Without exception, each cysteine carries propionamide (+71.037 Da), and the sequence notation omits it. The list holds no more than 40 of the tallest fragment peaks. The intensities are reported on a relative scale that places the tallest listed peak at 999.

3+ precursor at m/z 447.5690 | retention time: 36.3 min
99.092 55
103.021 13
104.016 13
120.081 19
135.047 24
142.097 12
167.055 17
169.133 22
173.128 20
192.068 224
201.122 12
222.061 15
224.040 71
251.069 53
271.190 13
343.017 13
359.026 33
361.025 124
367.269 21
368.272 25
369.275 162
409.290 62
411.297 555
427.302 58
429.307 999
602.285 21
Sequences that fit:
  LSPVGWVSSSHGK - 0.60
  none of these - 0.40
Neutral mass: 1339.685 Da
Fragment annotation:
- y6, 602.285
- b2, 201.122
- a2, 173.128

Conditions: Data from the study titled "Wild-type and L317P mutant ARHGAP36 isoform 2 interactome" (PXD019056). Sampled organism(s): Mus musculus. Experimental condition: strain: NIH-3T3; material: fibroblast cells; treatment: retroviral transduction of ARHGAP36-LAP; time: 24 hours after transduction; medium: DMEM with 10% calf serum; extract: LAP tandem affinity purification (anti-GFP and S-protein beads), on-bead digest. Proteins were proteolysed with trypsin.